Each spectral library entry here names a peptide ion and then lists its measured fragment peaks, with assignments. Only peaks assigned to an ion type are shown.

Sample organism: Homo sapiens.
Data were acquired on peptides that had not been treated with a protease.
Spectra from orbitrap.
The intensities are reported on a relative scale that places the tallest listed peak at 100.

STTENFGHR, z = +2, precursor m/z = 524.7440
    [74.061,19] = imm. T
    [84.045,5] = imm. E-H2O
    [102.056,4] = imm. E
    [110.072,39] = imm. H
    [112.087,4] = imm. R-NH3
    [158.093,3] = y1-NH3
    [161.092,25] = a2
    [171.076,13] = b2-H2O
    [175.119,33] = y1
    [185.092,10] = int(TT-H2O)
    [189.087,21] = b2
    [195.088,8] = int(GH)
    [203.102,8] = int(TT)
    [213.086,4] = int(TE-H2O)
    [231.097,9] = int(TE)
    [272.125,13] = b3-H2O
    [312.179,3] = y2
    [369.198,22] = y3
    [421.698,15] = y7-H2O^2+
    [516.272,55] = y4
    [613.282,6] = y5-NH3
    [630.311,53] = y5
    [741.339,3] = y6-H2O
    [759.352,42] = y6
    [843.372,3] = y7-NH3
    [860.400,100] = y7
ID confidence: 0.99

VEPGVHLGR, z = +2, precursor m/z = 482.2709
    [70.066,12] = imm. P
    [72.081,10] = imm. V
    [84.045,1] = imm. E-H2O
    [86.097,7] = imm. L/I
    [102.056,3] = imm. E
    [110.072,6] = imm. H
    [112.088,1] = imm. R-NH3
    [155.082,4] = int(PG)
    [175.120,5] = y1
    [201.124,14] = a2
    [223.156,1] = int(HL-CO)
    [229.118,6] = b2
    [232.140,3] = y2
    [241.646,2] = y4^2+
    [251.150,4] = int(HL)
    [254.151,2] = int(PGV)
    [345.226,3] = y3
    [465.259,3] = y4-NH3
    [504.295,1] = int(PGVHL)
    [581.356,4] = y5
    [638.372,9] = y6
    [735.427,100] = y7
    [846.459,8] = y8-H2O
ID confidence: 0.99

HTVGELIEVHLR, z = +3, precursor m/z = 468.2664
    [102.056,12] = imm. E
    [110.072,47] = imm. H
    [173.129,17] = int(TV-CO)
    [175.120,19] = y1
    [183.113,9] = int(TV-H2O)
    [187.071,3] = int(GE)
    [199.181,10] = int(LI-CO)
    [201.124,14] = int(TV)
    [215.139,4] = int(EL-CO)
    [227.176,5] = int(LI)
    [239.115,15] = b2
    [243.135,4] = int(EL)
    [288.204,12] = y2
    [300.154,2] = int(GEL)
    [318.185,10] = y5-H2O^2+
    [327.190,5] = y5^2+
    [338.183,3] = b3
    [366.177,2] = int(EVH)
    [395.202,4] = b4
    [425.263,50] = y3
    [479.258,2] = int(IEVH)
    [496.253,2] = a5
    [506.238,12] = b5-H2O
    [524.244,45] = b5
    [524.331,59] = y4
    [609.333,10] = a6
    [619.320,33] = b6-H2O
    [635.364,11] = y5-H2O
    [636.351,6] = y5-NH3
    [637.332,59] = b6
    [653.373,100] = y5
    [732.402,7] = b7-H2O
    [750.411,8] = b7
    [766.458,38] = y6
    [1065.611,12] = y9
ID confidence: 0.99

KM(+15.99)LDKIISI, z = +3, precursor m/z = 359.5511
    [84.081,12] = imm. K-NH3
    [86.097,100] = imm. L/I
    [132.102,16] = y1
    [201.124,3] = y2-H2O
    [212.140,2] = b2-CH4SO
    [219.135,6] = y2
    [276.138,1] = b2
    [373.218,2] = b6^2+
    [464.269,3] = b8-H2O^2+
    [504.249,4] = b4
    [568.346,2] = b5-CH4SO
    [632.348,3] = b5
    [681.429,1] = b6-CH4SO
    [727.416,5] = b6-H2O
    [745.427,2] = b6
    [830.520,10] = a7
    [858.513,2] = b7
ID confidence: 0.99

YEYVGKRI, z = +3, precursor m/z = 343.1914
    [72.079,20] = imm. V
    [84.045,3] = imm. E-H2O
    [84.082,5] = imm. K-NH3
    [86.097,11] = imm. L/I
    [102.056,3] = imm. E
    [136.076,100] = imm. Y
    [186.124,2] = int(GK)
    [200.139,2] = y3-NH3^2+
    [235.145,10] = int(YV-CO)
    [237.164,8] = y4^2+
    [263.139,1] = int(YV)
    [265.119,24] = a2
    [275.104,2] = b2-H2O
    [288.203,4] = y2
    [293.114,9] = b2
    [416.299,2] = y3
    [456.291,2] = y4-NH3
    [473.321,52] = y4
    [572.390,42] = y5
    [735.450,10] = y6
    [846.485,39] = y7-H2O
    [864.495,9] = y7
ID confidence: 0.99